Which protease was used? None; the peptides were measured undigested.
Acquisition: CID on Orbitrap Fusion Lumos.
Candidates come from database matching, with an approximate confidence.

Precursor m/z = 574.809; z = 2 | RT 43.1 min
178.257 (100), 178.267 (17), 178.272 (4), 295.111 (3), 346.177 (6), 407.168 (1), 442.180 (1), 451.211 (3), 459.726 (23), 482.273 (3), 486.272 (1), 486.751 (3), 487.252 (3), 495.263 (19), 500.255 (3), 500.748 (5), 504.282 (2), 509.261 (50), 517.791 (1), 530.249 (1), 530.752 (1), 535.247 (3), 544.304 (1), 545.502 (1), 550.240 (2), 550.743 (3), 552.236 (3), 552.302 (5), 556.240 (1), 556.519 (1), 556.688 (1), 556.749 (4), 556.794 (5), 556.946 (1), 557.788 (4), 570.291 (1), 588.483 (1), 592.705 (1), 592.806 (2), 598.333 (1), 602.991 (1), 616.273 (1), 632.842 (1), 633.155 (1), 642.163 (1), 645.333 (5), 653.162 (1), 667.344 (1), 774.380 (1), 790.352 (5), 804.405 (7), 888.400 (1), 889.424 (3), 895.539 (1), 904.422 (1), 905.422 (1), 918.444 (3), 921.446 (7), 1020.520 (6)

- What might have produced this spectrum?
  KVFEYHNVL - firm

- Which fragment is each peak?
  [(509.261, "b8^2"), (459.726, "b7^2"), (804.405, "b6"), (921.446, "y7"), (1020.520, "y8"), (645.333, "y5"), (500.748, "b8-NH3^2"), (482.273, "y4"), (500.255, "b8-H2O^2"), (451.211, "b7-NH3^2"), (487.252, "b4-NH3"), (918.444, "b7"), (504.282, "b4"), (486.272, "b4-H2O"), (905.422, "y7-NH3 iso1"), (774.380, "y6"), (667.344, "b5"), (904.422, "y7-NH3")]